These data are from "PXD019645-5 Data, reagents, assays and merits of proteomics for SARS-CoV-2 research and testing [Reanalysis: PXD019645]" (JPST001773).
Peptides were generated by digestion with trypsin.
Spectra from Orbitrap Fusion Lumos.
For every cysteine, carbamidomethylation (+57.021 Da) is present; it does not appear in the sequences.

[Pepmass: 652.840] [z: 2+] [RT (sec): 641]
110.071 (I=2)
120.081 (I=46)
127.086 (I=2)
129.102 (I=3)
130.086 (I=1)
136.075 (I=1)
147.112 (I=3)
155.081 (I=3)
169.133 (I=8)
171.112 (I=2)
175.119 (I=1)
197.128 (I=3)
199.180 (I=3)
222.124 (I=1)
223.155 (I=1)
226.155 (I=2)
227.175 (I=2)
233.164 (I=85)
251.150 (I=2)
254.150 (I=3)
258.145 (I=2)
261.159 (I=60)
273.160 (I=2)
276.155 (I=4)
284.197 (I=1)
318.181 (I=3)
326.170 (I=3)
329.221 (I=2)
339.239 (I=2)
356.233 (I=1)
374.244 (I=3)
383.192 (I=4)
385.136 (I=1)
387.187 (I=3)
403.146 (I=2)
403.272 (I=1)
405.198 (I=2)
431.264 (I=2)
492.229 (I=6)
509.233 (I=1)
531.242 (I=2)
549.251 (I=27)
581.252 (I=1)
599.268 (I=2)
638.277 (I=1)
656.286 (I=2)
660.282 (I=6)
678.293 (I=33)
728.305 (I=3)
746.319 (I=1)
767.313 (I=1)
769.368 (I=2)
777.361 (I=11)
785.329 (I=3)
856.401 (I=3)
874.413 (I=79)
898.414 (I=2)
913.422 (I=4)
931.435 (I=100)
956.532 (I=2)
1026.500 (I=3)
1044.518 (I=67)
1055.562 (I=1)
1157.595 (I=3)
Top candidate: FLLGPVEGSEEK (very strong)
PTMs: none
Intensity explained: 93%
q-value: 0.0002
Precursor neutral mass: 1303.665 Da
Stretches of unproven order: none
Fragment annotation: y1 +K 147.11; y2 +E 276.16; y3 +E 405.20; y4 +S 492.23; y5 +G 549.25; y6 +E 678.29; y7 +V 777.36; y8 +P 874.41; y9 +G 931.44; y10 +L 1044.52; y11 +L 1157.60; b2 +FL 261.16; b3 +L 374.24; b4 +G 431.26; y1-H2O 129.10; y1-NH3 130.09; y2-H2O 258.15; y3-H2O 387.19; y5-H2O 531.24; y6-H2O 660.28; y8-H2O 856.40; y9-H2O 913.42; y10-H2O 1026.50; b3-H2O 356.23; a2 233.16; a4 403.27; int(GP-CO) 127.09; int(GP) 155.08; int(PV-CO) 169.13; int(LG) 171.11; int(PV) 197.13; int(LL-CO) 199.18; int(LL) 227.18; int(GPV) 254.15; int(LLG) 284.20; int(PVE) 326.17; int(GPVE) 383.19; int(EGSE) 403.15; int(PVEGSE) 599.27; immonium F 120.08